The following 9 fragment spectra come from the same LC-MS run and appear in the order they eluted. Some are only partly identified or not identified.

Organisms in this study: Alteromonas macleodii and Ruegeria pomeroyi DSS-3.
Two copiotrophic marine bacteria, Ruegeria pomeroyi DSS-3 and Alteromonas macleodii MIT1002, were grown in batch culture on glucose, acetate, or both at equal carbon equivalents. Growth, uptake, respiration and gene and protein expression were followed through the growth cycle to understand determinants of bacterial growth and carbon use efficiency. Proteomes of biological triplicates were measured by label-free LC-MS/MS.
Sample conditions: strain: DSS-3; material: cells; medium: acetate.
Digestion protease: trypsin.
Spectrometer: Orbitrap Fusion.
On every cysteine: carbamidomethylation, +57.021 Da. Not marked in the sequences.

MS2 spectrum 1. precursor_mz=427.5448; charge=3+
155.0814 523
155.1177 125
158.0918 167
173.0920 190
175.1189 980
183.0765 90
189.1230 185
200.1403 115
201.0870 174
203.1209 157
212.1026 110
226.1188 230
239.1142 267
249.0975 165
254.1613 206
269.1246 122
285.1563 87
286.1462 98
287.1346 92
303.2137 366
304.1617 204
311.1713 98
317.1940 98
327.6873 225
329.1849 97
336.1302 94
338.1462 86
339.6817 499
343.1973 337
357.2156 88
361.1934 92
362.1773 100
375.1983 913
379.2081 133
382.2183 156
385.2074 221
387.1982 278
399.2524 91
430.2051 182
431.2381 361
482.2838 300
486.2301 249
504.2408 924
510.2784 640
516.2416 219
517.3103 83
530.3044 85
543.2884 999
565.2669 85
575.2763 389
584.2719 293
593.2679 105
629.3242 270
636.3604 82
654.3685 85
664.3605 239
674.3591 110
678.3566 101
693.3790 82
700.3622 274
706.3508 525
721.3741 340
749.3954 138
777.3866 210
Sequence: LTRGDYAEAER (confidence 99%)
Peak labels:
155.0814 523 unassigned
155.1177 125 unassigned
158.0918 167 y1-NH3
173.0920 190 unassigned
175.1189 980 y1
183.0765 90 unassigned
189.1230 185 unassigned
200.1403 115 unassigned
201.0870 174 unassigned
203.1209 157 unassigned
212.1026 110 unassigned
226.1188 230 unassigned
239.1142 267 unassigned
249.0975 165 unassigned
254.1613 206 unassigned
269.1246 122 unassigned
285.1563 87 unassigned
286.1462 98 unassigned
287.1346 92 y2-NH3
303.2137 366 unassigned
304.1617 204 y2
311.1713 98 unassigned
317.1940 98 unassigned
327.6873 225 unassigned
329.1849 97 unassigned
336.1302 94 unassigned
338.1462 86 unassigned
339.6817 499 unassigned
343.1973 337 unassigned
357.2156 88 unassigned
361.1934 92 unassigned
362.1773 100 unassigned
375.1983 913 y3
379.2081 133 unassigned
382.2183 156 unassigned
385.2074 221 unassigned
387.1982 278 unassigned
399.2524 91 unassigned
430.2051 182 internal-TRGD
431.2381 361 unassigned
482.2838 300 unassigned
486.2301 249 y4-H2O
504.2408 924 y4
510.2784 640 unassigned
516.2416 219 unassigned
517.3103 83 unassigned
530.3044 85 unassigned
543.2884 999 b5
565.2669 85 unassigned
575.2763 389 y5
584.2719 293 y10²⁺
593.2679 105 unassigned
629.3242 270 unassigned
636.3604 82 unassigned
654.3685 85 unassigned
664.3605 239 unassigned
674.3591 110 unassigned
678.3566 101 a6
693.3790 82 unassigned
700.3622 274 unassigned
706.3508 525 b6
721.3741 340 unassigned
749.3954 138 a7
777.3866 210 b7
Apparently also in the isolation window: RPQQPGGI (2+), giving y2 at 189.1230, b2 at 254.1613, y4 at 343.1973, b3 at 382.2183, b4 at 510.2784, b7 at 721.3741

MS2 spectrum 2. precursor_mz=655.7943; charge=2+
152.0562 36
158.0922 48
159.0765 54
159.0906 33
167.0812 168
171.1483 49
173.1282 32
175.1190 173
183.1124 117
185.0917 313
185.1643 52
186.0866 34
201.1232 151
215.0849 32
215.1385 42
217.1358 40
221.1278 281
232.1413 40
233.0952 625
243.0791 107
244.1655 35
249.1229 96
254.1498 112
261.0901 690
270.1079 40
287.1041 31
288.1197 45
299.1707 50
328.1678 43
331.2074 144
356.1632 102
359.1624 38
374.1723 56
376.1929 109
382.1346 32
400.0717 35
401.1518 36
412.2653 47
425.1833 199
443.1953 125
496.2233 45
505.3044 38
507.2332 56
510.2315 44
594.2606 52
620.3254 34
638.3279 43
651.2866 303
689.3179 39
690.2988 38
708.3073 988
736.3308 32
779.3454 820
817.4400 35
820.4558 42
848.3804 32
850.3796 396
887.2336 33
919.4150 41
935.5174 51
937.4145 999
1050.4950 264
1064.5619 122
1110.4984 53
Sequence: EMISAAGGSMGSGR (confidence 99%)
Peak labels:
152.0562 36 unassigned
158.0922 48 y1-NH3
159.0765 54 internal-SA
159.0906 33 unassigned
167.0812 168 unassigned
171.1483 49 unassigned
173.1282 32 internal-IS-CO
175.1190 173 y1
183.1124 117 internal-IS-H2O
185.0917 313 unassigned
185.1643 52 unassigned
186.0866 34 internal-AGG
201.1232 151 internal-IS
215.0849 32 unassigned
215.1385 42 unassigned
217.1358 40 unassigned
221.1278 281 unassigned
232.1413 40 y2
233.0952 625 a2
243.0791 107 b2-H2O
244.1655 35 unassigned
249.1229 96 unassigned
254.1498 112 unassigned
261.0901 690 b2
270.1079 40 unassigned
287.1041 31 unassigned
288.1197 45 unassigned
299.1707 50 unassigned
328.1678 43 unassigned
331.2074 144 unassigned
356.1632 102 b3-H2O
359.1624 38 y4-NH3
374.1723 56 b3
376.1929 109 y4
382.1346 32 unassigned
400.0717 35 unassigned
401.1518 36 unassigned
412.2653 47 unassigned
425.1833 199 unassigned
443.1953 125 b4-H2O
496.2233 45 unassigned
505.3044 38 unassigned
507.2332 56 y5
510.2315 44 unassigned
594.2606 52 y6
620.3254 34 unassigned
638.3279 43 unassigned
651.2866 303 y7
689.3179 39 unassigned
690.2988 38 y8-H2O
708.3073 988 y8
736.3308 32 unassigned
779.3454 820 y9
817.4400 35 unassigned
820.4558 42 unassigned
848.3804 32 unassigned
850.3796 396 y10
887.2336 33 unassigned
919.4150 41 unassigned
935.5174 51 unassigned
937.4145 999 y11
1050.4950 264 y12
1064.5619 122 unassigned
1110.4984 53 unassigned

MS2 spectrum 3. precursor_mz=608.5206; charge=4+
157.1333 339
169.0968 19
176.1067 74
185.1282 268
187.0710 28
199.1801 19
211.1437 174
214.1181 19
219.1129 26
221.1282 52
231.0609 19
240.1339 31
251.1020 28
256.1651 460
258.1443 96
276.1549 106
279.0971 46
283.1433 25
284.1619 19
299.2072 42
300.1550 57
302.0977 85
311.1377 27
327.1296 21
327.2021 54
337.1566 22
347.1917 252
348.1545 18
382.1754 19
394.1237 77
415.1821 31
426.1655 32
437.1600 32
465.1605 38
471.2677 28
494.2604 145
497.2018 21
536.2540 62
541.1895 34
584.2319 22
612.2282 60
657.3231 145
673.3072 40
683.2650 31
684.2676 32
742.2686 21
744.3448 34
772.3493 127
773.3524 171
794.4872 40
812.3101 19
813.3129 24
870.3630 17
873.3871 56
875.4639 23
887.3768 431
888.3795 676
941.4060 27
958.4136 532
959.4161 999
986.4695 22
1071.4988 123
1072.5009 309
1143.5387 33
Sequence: FTTSHPNDMADDLIEAHGTCAK (confidence 60%)
Peak labels:
157.1333 339 unassigned
169.0968 19 unassigned
176.1067 74 unassigned
185.1282 268 unassigned
187.0710 28 unassigned
199.1801 19 unassigned
211.1437 174 unassigned
214.1181 19 unassigned
219.1129 26 unassigned
221.1282 52 a2
231.0609 19 unassigned
240.1339 31 unassigned
251.1020 28 unassigned
256.1651 460 unassigned
258.1443 96 unassigned
276.1549 106 unassigned
279.0971 46 unassigned
283.1433 25 unassigned
284.1619 19 unassigned
299.2072 42 unassigned
300.1550 57 unassigned
302.0977 85 unassigned
311.1377 27 unassigned
327.1296 21 unassigned
327.2021 54 unassigned
337.1566 22 y6²⁺
347.1917 252 unassigned
348.1545 18 unassigned
382.1754 19 unassigned
394.1237 77 unassigned
415.1821 31 unassigned
426.1655 32 unassigned
437.1600 32 unassigned
465.1605 38 unassigned
471.2677 28 unassigned
494.2604 145 unassigned
497.2018 21 unassigned
536.2540 62 y5
541.1895 34 unassigned
584.2319 22 unassigned
612.2282 60 unassigned
657.3231 145 unassigned
673.3072 40 y6
683.2650 31 unassigned
684.2676 32 unassigned
742.2686 21 unassigned
744.3448 34 y7
772.3493 127 unassigned
773.3524 171 unassigned
794.4872 40 unassigned
812.3101 19 unassigned
813.3129 24 unassigned
870.3630 17 unassigned
873.3871 56 y8
875.4639 23 unassigned
887.3768 431 unassigned
888.3795 676 unassigned
941.4060 27 unassigned
958.4136 532 unassigned
959.4161 999 unassigned
986.4695 22 y9
1071.4988 123 unassigned
1072.5009 309 unassigned
1143.5387 33 unassigned
Apparently also in the isolation window: AALADDYFAEK (2+), giving b3 at 256.1651, y2 at 276.1549, b4 at 327.2021, y3 at 347.1917, y4 at 494.2604, y5 at 657.3231, y6 at 772.3493, y7 at 887.3768, y8 at 958.4136, y9 at 1071.4988

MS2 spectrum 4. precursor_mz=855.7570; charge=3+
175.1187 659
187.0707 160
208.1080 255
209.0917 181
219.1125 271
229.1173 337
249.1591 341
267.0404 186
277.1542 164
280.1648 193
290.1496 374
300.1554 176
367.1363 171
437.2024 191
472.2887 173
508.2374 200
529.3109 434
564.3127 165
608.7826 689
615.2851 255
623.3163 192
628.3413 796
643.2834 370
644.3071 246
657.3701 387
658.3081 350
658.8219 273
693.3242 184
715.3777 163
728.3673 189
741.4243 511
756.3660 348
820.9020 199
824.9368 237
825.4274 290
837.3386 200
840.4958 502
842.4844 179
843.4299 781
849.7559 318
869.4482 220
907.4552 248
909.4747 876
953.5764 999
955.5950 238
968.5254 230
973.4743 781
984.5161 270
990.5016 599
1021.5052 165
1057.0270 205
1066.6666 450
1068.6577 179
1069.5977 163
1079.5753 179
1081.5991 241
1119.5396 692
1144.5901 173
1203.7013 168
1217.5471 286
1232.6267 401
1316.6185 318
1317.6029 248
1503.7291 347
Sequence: QPVEAADLTHGDVIEFGEQGPLSR (confidence 90%)
Peak labels:
175.1187 659 y1
187.0707 160 internal-AD
208.1080 255 b2-H2O
209.0917 181 b2-NH3
219.1125 271 unassigned
229.1173 337 internal-VE
249.1591 341 unassigned
267.0404 186 unassigned
277.1542 164 unassigned
280.1648 193 unassigned
290.1496 374 unassigned
300.1554 176 internal-VEA
367.1363 171 unassigned
437.2024 191 b4-NH3
472.2887 173 y4
508.2374 200 b5-NH3
529.3109 434 y5
564.3127 165 unassigned
608.7826 689 b12-H2O²⁺
615.2851 255 unassigned
623.3163 192 unassigned
628.3413 796 unassigned
643.2834 370 unassigned
644.3071 246 unassigned
657.3701 387 y6
658.3081 350 b13-H2O²⁺
658.8219 273 unassigned
693.3242 184 b7-H2O
715.3777 163 unassigned
728.3673 189 unassigned
741.4243 511 unassigned
756.3660 348 unassigned
820.9020 199 y15²⁺
824.9368 237 unassigned
825.4274 290 y8-H2O
837.3386 200 unassigned
840.4958 502 unassigned
842.4844 179 unassigned
843.4299 781 y8
849.7559 318 precursor-H2O³⁺
869.4482 220 unassigned
907.4552 248 b9-H2O
909.4747 876 unassigned
953.5764 999 unassigned
955.5950 238 unassigned
968.5254 230 unassigned
973.4743 781 y9-NH3
984.5161 270 unassigned
990.5016 599 y9
1021.5052 165 unassigned
1057.0270 205 unassigned
1066.6666 450 unassigned
1068.6577 179 unassigned
1069.5977 163 unassigned
1079.5753 179 unassigned
1081.5991 241 unassigned
1119.5396 692 b11
1144.5901 173 unassigned
1203.7013 168 unassigned
1217.5471 286 b12-NH3
1232.6267 401 y11
1316.6185 318 b13-NH3
1317.6029 248 unassigned
1503.7291 347 y14
Apparently also in the isolation window: YINDHLLVIPNIER (2+), giving b2 at 277.1542, y5 at 628.3413, b5 at 643.2834, y6 at 741.4243, b6 at 756.3660, y7 at 840.4958, b7 at 869.4482, y8 at 953.5764, b8 at 968.5254, y9 at 1066.6666, b9 at 1081.5991

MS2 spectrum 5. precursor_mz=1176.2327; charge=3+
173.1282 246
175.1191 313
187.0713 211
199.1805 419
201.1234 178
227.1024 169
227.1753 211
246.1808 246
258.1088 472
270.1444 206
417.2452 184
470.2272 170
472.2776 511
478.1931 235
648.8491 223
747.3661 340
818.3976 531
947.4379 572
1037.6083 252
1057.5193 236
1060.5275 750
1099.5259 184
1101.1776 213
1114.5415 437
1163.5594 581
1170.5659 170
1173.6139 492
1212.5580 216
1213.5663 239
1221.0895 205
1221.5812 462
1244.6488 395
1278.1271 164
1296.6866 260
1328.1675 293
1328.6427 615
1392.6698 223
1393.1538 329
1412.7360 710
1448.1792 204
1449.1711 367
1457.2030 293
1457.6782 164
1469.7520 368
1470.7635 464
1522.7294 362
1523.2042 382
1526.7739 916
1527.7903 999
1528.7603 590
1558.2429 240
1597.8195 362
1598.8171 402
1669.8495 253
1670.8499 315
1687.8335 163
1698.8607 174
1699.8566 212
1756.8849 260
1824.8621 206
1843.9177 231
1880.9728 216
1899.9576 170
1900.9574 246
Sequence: LLGEAMQETIDGAMNKHFEDSGDRPALQPEVK (confidence 90%)
Peak labels:
173.1282 246 unassigned
175.1191 313 unassigned
187.0713 211 unassigned
199.1805 419 a2
201.1234 178 unassigned
227.1024 169 unassigned
227.1753 211 b2
246.1808 246 y2
258.1088 472 internal-GEA
270.1444 206 unassigned
417.2452 184 unassigned
470.2272 170 unassigned
472.2776 511 y4
478.1931 235 unassigned
648.8491 223 y12²⁺
747.3661 340 unassigned
818.3976 531 unassigned
947.4379 572 unassigned
1037.6083 252 y9
1057.5193 236 unassigned
1060.5275 750 unassigned
1099.5259 184 y19²⁺
1101.1776 213 unassigned
1114.5415 437 unassigned
1163.5594 581 y21²⁺
1170.5659 170 precursor-NH3³⁺
1173.6139 492 unassigned
1212.5580 216 y22-NH3²⁺
1213.5663 239 unassigned
1221.0895 205 y22²⁺
1221.5812 462 y22²⁺ M+1
1244.6488 395 unassigned
1278.1271 164 unassigned
1296.6866 260 y12
1328.1675 293 y24²⁺
1328.6427 615 unassigned
1392.6698 223 y25²⁺
1393.1538 329 unassigned
1412.7360 710 unassigned
1448.1792 204 y26-NH3²⁺
1449.1711 367 unassigned
1457.2030 293 unassigned
1457.6782 164 unassigned
1469.7520 368 unassigned
1470.7635 464 unassigned
1522.7294 362 y14-H2O
1523.2042 382 unassigned
1526.7739 916 unassigned
1527.7903 999 unassigned
1528.7603 590 unassigned
1558.2429 240 unassigned
1597.8195 362 unassigned
1598.8171 402 unassigned
1669.8495 253 unassigned
1670.8499 315 unassigned
1687.8335 163 y15
1698.8607 174 unassigned
1699.8566 212 unassigned
1756.8849 260 unassigned
1824.8621 206 y16
1843.9177 231 unassigned
1880.9728 216 unassigned
1899.9576 170 unassigned
1900.9574 246 unassigned

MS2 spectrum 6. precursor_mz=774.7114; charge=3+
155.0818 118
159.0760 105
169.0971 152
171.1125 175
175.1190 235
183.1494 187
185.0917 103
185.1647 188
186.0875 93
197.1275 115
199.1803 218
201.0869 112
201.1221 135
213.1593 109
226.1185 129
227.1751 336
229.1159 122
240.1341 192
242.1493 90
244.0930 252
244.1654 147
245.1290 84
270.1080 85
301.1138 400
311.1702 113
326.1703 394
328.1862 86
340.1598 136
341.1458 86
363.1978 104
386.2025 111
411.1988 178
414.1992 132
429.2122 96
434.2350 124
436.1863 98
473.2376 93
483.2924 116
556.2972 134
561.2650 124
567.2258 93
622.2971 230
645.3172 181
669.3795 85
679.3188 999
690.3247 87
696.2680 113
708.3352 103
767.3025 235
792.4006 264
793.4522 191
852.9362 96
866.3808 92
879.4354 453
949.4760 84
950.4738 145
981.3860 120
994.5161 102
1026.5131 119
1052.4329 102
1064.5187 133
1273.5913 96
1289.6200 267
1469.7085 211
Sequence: DQGLFFPIDPGANASLGGMASTR (confidence 99%)
Peak labels:
155.0818 118 internal-PG
159.0760 105 internal-AS
169.0971 152 unassigned
171.1125 175 internal-GL
175.1190 235 y1
183.1494 187 unassigned
185.0917 103 unassigned
185.1647 188 unassigned
186.0875 93 internal-QG
197.1275 115 unassigned
199.1803 218 unassigned
201.0869 112 unassigned
201.1221 135 internal-SL
213.1593 109 unassigned
226.1185 129 internal-PGA
227.1751 336 unassigned
229.1159 122 internal-ID
240.1341 192 unassigned
242.1493 90 unassigned
244.0930 252 b2
244.1654 147 unassigned
245.1290 84 internal-FP
270.1080 85 internal-DPG
301.1138 400 b3
311.1702 113 unassigned
326.1703 394 internal-PID
328.1862 86 unassigned
340.1598 136 y7²⁺
341.1458 86 internal-DPGA
363.1978 104 y3
386.2025 111 a4
411.1988 178 internal-PGANA
414.1992 132 b4
429.2122 96 unassigned
434.2350 124 y4
436.1863 98 unassigned
473.2376 93 internal-FPID
483.2924 116 unassigned
556.2972 134 unassigned
561.2650 124 b5
567.2258 93 unassigned
622.2971 230 y6
645.3172 181 y14²⁺
669.3795 85 unassigned
679.3188 999 y7
690.3247 87 b6-H2O
696.2680 113 unassigned
708.3352 103 b6
767.3025 235 unassigned
792.4006 264 y8
793.4522 191 unassigned
852.9362 96 unassigned
866.3808 92 unassigned
879.4354 453 y9
949.4760 84 unassigned
950.4738 145 y10
981.3860 120 unassigned
994.5161 102 unassigned
1026.5131 119 unassigned
1052.4329 102 unassigned
1064.5187 133 y11
1273.5913 96 unassigned
1289.6200 267 y14
1469.7085 211 unassigned

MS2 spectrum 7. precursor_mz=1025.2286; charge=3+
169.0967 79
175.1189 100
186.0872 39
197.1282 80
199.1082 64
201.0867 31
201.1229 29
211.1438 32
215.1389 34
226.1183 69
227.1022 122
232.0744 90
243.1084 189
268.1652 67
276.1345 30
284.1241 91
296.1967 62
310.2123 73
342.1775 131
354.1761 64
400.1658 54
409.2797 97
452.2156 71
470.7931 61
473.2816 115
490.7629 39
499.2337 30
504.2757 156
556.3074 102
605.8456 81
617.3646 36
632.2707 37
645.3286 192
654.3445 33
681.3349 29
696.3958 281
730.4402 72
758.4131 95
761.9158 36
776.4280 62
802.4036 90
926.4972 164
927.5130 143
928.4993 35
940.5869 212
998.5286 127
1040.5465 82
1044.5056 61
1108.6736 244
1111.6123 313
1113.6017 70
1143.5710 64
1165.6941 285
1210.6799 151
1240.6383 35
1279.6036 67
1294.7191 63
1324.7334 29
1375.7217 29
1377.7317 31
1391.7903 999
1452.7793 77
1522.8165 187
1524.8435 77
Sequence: VPVLPYGGGTGLVGGQVMPEGPAPLLISLER (confidence 99%)
Peak labels:
169.0967 79 internal-PA
175.1189 100 y1
186.0872 39 internal-GQ
197.1282 80 b2
199.1082 64 internal-PE-CO
201.0867 31 unassigned
201.1229 29 internal-IS
211.1438 32 internal-LP
215.1389 34 unassigned
226.1183 69 internal-GPA
227.1022 122 internal-PE
232.0744 90 unassigned
243.1084 189 internal-GGQ
268.1652 67 unassigned
276.1345 30 unassigned
284.1241 91 internal-PEG
296.1967 62 b3
310.2123 73 internal-PVL
342.1775 131 internal-VGGQ
354.1761 64 unassigned
400.1658 54 unassigned
409.2797 97 b4
452.2156 71 internal-PEGPA
470.7931 61 y8²⁺
473.2816 115 unassigned
490.7629 39 unassigned
499.2337 30 unassigned
504.2757 156 y4
556.3074 102 unassigned
605.8456 81 unassigned
617.3646 36 y5
632.2707 37 unassigned
645.3286 192 unassigned
654.3445 33 unassigned
681.3349 29 unassigned
696.3958 281 y13²⁺
730.4402 72 y6
758.4131 95 unassigned
761.9158 36 y14²⁺
776.4280 62 unassigned
802.4036 90 unassigned
926.4972 164 unassigned
927.5130 143 unassigned
928.4993 35 unassigned
940.5869 212 y8
998.5286 127 b11
1040.5465 82 unassigned
1044.5056 61 unassigned
1108.6736 244 y10
1111.6123 313 b12
1113.6017 70 unassigned
1143.5710 64 unassigned
1165.6941 285 y11
1210.6799 151 b13
1240.6383 35 unassigned
1279.6036 67 unassigned
1294.7191 63 y12
1324.7334 29 b15
1375.7217 29 unassigned
1377.7317 31 unassigned
1391.7903 999 y13
1452.7793 77 b16
1522.8165 187 y14
1524.8435 77 unassigned

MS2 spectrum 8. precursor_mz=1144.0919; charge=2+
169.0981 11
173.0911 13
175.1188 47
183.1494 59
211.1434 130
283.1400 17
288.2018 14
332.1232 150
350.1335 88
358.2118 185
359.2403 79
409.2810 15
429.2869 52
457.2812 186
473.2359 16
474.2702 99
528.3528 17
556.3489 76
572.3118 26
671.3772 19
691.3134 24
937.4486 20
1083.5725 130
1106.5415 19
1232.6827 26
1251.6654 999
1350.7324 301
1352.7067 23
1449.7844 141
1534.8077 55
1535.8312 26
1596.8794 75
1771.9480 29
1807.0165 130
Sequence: DSFMPLFVVPAPGQVLDDALR (confidence 99%)
Peak labels:
169.0981 11 internal-PA
173.0911 13 unassigned
175.1188 47 y1
183.1494 59 internal-PL-CO
211.1434 130 internal-PL
283.1400 17 internal-PGQ
288.2018 14 y2
332.1232 150 b3-H2O
350.1335 88 b3
358.2118 185 internal-PLF
359.2403 79 y3
409.2810 15 unassigned
429.2869 52 unassigned
457.2812 186 internal-PLFV
473.2359 16 unassigned
474.2702 99 y4
528.3528 17 unassigned
556.3489 76 internal-PLFVV
572.3118 26 unassigned
671.3772 19 unassigned
691.3134 24 b6
937.4486 20 b8
1083.5725 130 y10
1106.5415 19 unassigned
1232.6827 26 unassigned
1251.6654 999 y12
1350.7324 301 y13
1352.7067 23 unassigned
1449.7844 141 y14
1534.8077 55 unassigned
1535.8312 26 unassigned
1596.8794 75 y15
1771.9480 29 unassigned
1807.0165 130 y17

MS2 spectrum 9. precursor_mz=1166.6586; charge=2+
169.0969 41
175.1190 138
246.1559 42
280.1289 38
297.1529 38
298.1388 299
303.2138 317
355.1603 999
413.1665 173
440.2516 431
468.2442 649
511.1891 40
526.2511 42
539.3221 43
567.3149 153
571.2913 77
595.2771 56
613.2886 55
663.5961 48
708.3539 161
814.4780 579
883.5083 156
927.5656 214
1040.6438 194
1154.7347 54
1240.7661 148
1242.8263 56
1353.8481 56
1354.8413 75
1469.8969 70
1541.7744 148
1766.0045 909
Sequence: (-17.03)-QSVGLVPAEDLSLLLPVLSDKR (confidence 99%)
Peak labels:
169.0969 41 internal-PA
175.1190 138 y1
246.1559 42 unassigned
280.1289 38 b3-H2O
297.1529 38 unassigned
298.1388 299 b3
303.2138 317 y2
355.1603 999 b4
413.1665 173 internal-PAED
440.2516 431 a5
468.2442 649 b5
511.1891 40 unassigned
526.2511 42 internal-PAEDL
539.3221 43 a6
567.3149 153 b6
571.2913 77 unassigned
595.2771 56 unassigned
613.2886 55 unassigned
663.5961 48 unassigned
708.3539 161 unassigned
814.4780 579 y7
883.5083 156 y16²⁺
927.5656 214 y8
1040.6438 194 y9
1154.7347 54 unassigned
1240.7661 148 y11
1242.8263 56 unassigned
1353.8481 56 y12
1354.8413 75 y12 M+1
1469.8969 70 unassigned
1541.7744 148 unassigned
1766.0045 909 y16